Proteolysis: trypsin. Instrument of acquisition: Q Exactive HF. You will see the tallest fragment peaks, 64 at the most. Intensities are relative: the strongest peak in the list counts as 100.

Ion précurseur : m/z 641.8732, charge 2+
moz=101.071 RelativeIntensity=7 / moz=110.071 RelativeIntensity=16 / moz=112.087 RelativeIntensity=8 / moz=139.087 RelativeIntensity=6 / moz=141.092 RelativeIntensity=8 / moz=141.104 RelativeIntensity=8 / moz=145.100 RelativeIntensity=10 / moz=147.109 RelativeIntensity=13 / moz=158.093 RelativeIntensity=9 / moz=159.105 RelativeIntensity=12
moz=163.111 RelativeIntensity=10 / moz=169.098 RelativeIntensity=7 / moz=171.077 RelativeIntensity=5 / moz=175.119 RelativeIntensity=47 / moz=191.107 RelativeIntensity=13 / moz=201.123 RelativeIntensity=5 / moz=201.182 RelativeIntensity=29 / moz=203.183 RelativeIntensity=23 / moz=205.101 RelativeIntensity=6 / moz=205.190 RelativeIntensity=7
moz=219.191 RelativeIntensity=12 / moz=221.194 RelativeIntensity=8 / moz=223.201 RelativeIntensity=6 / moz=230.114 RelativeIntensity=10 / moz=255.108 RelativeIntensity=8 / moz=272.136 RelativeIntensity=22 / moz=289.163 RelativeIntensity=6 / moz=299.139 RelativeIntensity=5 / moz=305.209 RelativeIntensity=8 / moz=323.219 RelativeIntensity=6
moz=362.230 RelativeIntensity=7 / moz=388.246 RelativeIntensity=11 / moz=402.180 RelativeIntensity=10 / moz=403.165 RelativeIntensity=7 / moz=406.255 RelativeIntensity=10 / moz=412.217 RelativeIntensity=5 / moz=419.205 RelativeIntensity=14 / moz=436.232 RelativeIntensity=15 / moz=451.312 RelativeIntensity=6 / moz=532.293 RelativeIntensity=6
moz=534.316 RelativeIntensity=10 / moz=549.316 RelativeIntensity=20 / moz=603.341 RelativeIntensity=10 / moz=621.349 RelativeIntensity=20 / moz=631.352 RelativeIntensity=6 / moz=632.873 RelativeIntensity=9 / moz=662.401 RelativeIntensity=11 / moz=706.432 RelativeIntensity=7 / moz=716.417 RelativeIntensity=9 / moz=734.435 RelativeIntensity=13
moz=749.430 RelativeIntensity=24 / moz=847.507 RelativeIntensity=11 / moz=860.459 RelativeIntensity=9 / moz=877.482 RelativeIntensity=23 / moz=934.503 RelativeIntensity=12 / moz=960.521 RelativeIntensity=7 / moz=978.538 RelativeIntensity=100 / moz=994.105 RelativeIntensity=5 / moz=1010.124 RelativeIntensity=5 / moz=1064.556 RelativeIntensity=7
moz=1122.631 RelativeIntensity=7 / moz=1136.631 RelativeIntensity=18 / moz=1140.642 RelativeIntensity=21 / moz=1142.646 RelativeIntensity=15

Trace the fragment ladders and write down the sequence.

The precursor is at m/z 641.8732, its charge is 2+, and its neutral mass is 1281.732 Da.

y series from the C-terminal end, starting value H2O + H+ (19.018):
y1 175.119: +156.101 = R
y2 289.163: +114.044 = N
y3 436.232: +147.069 = F
y4 549.316: +113.084 = L/I
y5 662.401: +113.085 = L/I
y6 749.430: +87.029 = S
y7 877.482: +128.052 = Q
Spacing between the final y ion and MH+: 405.26 = T with the terminal +304.21

b series, read from the N-terminus, starting from a proton (1.007):
b1 406.255: +405.248 = T with the terminal +304.21
b2 534.316: +128.061 = Q
b3 621.349: +87.033 = S
b4 734.435: +113.086 = L/I
b5 847.507: +113.072 = L/I
Last b -> MH+ - H2O (whole peptide): 417.22 = a stretch that the mass alone does not identify

Answer: the peptide is (itraq8)-TQSILFNR, with calculated mass 1281.735 Da. Note that the steps do not separate L from I.

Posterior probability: 99%
Annotation: y1 175.119; y2 289.163; y3 436.232; y4 549.316; y5 662.401; y6 749.430; y7 877.482; b1 406.255; b2 534.316; b3 621.349; b4 734.435; b5 847.507; y1-NH3 158.093; y2-NH3 272.136; y3-NH3 419.205; y4-NH3 532.293; y7-NH3 860.459; b3-H2O 603.341; b4-H2O 716.417; precursor-H2O(2+) 632.873; Imm-Q 101.071; Imm-R-NH3 112.087